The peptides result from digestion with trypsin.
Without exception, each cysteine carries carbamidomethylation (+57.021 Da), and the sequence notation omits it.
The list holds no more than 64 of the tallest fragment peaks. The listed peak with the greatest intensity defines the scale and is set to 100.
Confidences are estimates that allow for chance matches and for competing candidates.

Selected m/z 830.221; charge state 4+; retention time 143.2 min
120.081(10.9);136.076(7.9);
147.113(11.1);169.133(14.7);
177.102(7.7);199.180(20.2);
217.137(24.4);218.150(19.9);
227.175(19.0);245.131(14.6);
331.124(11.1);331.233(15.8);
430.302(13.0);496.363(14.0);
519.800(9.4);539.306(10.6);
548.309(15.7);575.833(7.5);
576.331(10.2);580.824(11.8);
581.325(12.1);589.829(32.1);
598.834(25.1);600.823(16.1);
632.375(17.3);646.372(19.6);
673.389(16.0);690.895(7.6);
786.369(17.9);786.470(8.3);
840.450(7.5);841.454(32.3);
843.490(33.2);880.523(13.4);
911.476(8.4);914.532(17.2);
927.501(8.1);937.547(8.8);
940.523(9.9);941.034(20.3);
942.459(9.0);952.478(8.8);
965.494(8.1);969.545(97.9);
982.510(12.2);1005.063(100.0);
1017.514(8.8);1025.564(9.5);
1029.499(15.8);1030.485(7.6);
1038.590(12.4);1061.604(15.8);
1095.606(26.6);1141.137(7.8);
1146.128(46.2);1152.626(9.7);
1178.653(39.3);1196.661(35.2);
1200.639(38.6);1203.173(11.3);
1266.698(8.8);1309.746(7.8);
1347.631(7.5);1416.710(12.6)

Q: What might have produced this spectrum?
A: IILRPASEGTGTIAGGAMRPVLELAGIQDVIAK
Estimated probability: 99%

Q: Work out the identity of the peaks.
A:
y1 147.113
y2 218.150
y3 331.233
y4 430.302
y6 673.389
y7 786.470
y8 843.490
y9 914.532
y18 2+ 941.034
y19 2+ 969.545
y20 2+ 1005.063
y21 2+ 1061.604
b2 227.175
b4 496.363
b8 880.523
b9 937.547
b10 1038.590
b10 2+ 519.800
b11 1095.606
b11 2+ 548.309
b12 1196.661
b12 2+ 598.834
b13 1309.746
b14 2+ 690.895
b23 2+ 1146.128
b26 2+ 1266.698
b11-H2O 2+ 539.306
b12-H2O 1178.653
b12-H2O 2+ 589.829
b13-H2O 2+ 646.372
b18-NH3 2+ 840.450
a2 199.180

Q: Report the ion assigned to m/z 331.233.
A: You are looking at y3 at m/z 331.233, which corresponds to the last 3 residues (IAK), charge 1+.

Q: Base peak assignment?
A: m/z 1005.063 is labelled y20 2+, which refers to the last 20 residues (AGGAMRPVLELAGIQDVIAK), charge 2+.

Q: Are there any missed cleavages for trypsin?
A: No.

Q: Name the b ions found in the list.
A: b2, b4, b8, b9, b10, b11, b12, b13, b14, b23 and b26.